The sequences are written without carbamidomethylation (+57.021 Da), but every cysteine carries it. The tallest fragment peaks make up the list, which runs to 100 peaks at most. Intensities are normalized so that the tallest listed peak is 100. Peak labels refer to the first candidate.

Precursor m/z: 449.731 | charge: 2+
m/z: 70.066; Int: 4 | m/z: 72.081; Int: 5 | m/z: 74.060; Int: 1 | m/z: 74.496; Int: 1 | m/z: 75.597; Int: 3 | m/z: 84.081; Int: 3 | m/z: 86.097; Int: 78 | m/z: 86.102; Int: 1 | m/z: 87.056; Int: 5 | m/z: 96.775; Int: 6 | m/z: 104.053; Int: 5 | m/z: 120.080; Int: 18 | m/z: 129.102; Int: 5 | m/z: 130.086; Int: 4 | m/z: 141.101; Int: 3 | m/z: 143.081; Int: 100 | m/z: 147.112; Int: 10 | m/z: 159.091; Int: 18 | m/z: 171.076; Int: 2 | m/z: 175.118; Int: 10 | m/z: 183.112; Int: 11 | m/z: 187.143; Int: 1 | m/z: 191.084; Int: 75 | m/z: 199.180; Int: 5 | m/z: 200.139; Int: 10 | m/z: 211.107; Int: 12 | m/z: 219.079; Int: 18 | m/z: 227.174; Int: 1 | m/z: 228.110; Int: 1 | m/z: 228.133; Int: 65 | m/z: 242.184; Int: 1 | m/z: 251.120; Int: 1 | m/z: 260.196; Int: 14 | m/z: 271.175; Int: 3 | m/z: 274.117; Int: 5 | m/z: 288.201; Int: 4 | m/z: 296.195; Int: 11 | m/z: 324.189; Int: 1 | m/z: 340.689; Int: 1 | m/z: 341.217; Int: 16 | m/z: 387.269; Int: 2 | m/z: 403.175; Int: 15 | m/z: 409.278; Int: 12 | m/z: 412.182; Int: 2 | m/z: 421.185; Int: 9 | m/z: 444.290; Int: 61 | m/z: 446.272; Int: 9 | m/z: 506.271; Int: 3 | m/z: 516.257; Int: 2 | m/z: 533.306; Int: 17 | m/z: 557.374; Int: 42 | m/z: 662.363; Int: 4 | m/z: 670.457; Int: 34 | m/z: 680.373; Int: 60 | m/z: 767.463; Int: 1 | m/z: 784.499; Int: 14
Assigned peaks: 147.112 -> y_1 +K | 260.196 -> y_2 +L | 446.272 -> y_3 +W | 533.306 -> y_4 +S | 680.373 -> y_5 +F | 340.689 -> y_5++ | 219.079 -> b_2 +SM | 129.102 -> y_1-H2O | 130.086 -> y_1-NH3 | 242.184 -> y_2-H2O | 662.363 -> y_5-H2O | 191.084 -> a_2 | 403.175 -> int(FSW-H2O) | 421.185 -> int(FSW) | 84.081 -> imm K-NH3 | 86.097 -> imm L/I | 104.053 -> imm M | 120.080 -> imm F | 159.091 -> imm W
Candidate: SMFSWLK
Estimated probability: 90%
PTMs: none | Cleavages seen: 5 of 6 | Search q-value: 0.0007
Likely also present: LNLLGVLR (2+, m/z 449.30): 175.118 -> y_1 | 228.133 -> b_2 | 288.201 -> y_2 | 341.217 -> b_3 | 387.269 -> y_3 | 444.290 -> y_4 | 557.374 -> y_5 | 670.457 -> y_6 | 784.499 -> y_7

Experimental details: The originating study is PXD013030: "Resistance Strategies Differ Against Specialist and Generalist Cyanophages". Conditions of this sample: organism: Synechococcus; treatment: cyanophage infection. Cleavage enzyme: trypsin. Spectra were acquired by HCD fragmentation; the instrument was Q Exactive.